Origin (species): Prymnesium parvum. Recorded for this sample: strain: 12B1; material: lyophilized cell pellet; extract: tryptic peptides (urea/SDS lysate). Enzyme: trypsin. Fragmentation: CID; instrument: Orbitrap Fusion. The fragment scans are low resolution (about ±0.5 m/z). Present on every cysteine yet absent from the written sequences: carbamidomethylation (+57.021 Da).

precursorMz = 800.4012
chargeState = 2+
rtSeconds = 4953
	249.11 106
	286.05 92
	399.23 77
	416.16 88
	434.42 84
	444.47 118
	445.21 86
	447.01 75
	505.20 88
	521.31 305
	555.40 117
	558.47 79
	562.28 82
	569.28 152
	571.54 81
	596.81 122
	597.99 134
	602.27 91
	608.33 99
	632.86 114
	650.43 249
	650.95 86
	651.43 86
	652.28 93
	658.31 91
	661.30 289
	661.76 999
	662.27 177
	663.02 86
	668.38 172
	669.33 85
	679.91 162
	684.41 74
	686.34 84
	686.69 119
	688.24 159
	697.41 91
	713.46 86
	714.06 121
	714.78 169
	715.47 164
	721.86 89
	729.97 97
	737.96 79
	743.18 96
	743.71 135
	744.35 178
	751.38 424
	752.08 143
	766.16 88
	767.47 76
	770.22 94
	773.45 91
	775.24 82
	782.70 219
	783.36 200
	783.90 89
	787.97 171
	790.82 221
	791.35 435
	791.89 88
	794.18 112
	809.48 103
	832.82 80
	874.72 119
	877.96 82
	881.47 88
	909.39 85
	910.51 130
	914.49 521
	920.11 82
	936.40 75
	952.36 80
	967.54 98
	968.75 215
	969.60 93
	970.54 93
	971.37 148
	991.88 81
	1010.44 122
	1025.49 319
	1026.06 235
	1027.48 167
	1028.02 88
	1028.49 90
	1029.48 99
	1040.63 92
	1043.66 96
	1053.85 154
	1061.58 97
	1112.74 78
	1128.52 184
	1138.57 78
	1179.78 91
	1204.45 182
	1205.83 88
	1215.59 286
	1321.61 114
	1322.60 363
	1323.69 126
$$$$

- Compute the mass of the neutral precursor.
  The m/z less the proton mass (1.00728), all multiplied by 2, is 1598.788 Da.

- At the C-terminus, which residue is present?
  Arginine, symbol R.

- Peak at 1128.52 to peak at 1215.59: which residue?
  The step is 87.07; serine (S) has residue mass 87.03 and matches it.

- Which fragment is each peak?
  - y4, 521.31
- y5 +E, 650.43
- y6 +T, 751.38
- y7 +Y, 914.49
- y8 +L, 1027.48
- y9 +T, 1128.52
- y10 +S, 1215.59
- y10^2+, 608.33
- b7, 686.34
- y12-18^2+, 684.41
- b6-18, 555.40
- b7-18, 668.38
- b10-18, 1061.58
- a11, 1138.57
- precursor-18^2+, 791.35
- b7-18 isotope, 669.33

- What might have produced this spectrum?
  * LTAVSTLYTESMQR: 99%

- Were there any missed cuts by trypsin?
  Count: 0.